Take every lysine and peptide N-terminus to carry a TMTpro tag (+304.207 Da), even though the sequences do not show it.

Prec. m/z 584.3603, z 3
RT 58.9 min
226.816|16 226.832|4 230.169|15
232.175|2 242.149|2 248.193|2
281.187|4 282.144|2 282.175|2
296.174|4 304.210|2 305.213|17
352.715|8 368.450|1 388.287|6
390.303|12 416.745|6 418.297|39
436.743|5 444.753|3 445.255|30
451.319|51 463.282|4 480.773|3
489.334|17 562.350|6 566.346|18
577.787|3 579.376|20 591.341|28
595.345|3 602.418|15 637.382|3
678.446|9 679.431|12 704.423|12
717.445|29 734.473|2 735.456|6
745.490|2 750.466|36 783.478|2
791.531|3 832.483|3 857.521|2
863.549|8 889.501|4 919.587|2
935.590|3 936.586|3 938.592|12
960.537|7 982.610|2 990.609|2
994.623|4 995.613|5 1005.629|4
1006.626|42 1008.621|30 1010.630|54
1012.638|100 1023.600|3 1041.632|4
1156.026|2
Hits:
1. SAQLQGALVQK, 0.99
Modifications: only the fixed ones
Molecular formula: C65[13C]14H137N17[15N]4O22
Monoisotopic mass: 1750.0598 Da
Mass error: -0.4 ppm
Source protein: Uncharacterized protein (Bd0718, Q6MPX1)
Protein positions: 106-116
Protein's organism: Bdellovibrio bacteriovorus
Precursor neutral mass: 1750.059 Da
Annotated peaks: [(451.319, "y1 +K"), (579.376, "y2 +Q"), (678.446, "y3 +V"), (791.531, "y4 +L"), (919.587, "y6 +GA"), (463.282, "b2 +SA"), (591.341, "b3 +Q"), (704.423, "b4 +L"), (832.483, "b5 +Q"), (889.501, "b6 +G"), (960.537, "b7 +A"), (562.350, "y2-NH3"), (305.213, "whole tag")]

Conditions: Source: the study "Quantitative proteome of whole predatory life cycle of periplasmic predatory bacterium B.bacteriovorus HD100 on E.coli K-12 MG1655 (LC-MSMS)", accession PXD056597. The sample analysed here came from Bdellovibrio bacteriovorus HD100. Recorded for this sample: strain: HD100 and K-12 MG1655; material: cell pellet; genotype: wild type; medium: Ca/HEPES buffer. Enzyme: trypsin. MS/MS acquired on Orbitrap Fusion Lumos.